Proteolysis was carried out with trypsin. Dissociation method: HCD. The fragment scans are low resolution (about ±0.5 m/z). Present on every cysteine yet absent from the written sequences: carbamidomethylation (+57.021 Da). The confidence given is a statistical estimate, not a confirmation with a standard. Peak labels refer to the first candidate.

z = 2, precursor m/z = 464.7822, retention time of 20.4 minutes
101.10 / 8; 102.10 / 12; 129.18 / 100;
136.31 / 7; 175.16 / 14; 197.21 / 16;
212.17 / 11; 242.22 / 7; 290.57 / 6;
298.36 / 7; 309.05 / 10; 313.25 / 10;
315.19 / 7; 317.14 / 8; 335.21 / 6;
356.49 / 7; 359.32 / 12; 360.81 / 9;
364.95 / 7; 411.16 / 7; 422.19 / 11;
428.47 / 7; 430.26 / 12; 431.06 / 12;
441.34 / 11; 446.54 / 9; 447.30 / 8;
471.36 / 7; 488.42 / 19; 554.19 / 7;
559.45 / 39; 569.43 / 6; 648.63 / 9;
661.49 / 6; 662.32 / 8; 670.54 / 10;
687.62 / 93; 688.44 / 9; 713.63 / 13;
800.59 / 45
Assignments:
m/z 175.16: y1
m/z 488.42: y4
m/z 559.45: y5
m/z 687.62: y6
m/z 800.59: y7
m/z 242.22: b2
m/z 441.34: b4
m/z 471.36: y4-NH3
m/z 670.54: y6-NH3
m/z 101.10: a1
m/z 688.44: y6+i
Putative IDs:
* KIQAIAER - very strong, 99%
Modifications: none
Elemental formula: C40H73N13O12
Calculated monoisotopic mass: 927.5502 Da
Mass error: -0.3 ppm
Intensity explained: 43%
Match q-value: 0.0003
Protein: Glyceraldehyde-3-phosphate dehydrogenase (DR_1343, Q9RUP1)
Location: 68-75
Species: Deinococcus radiodurans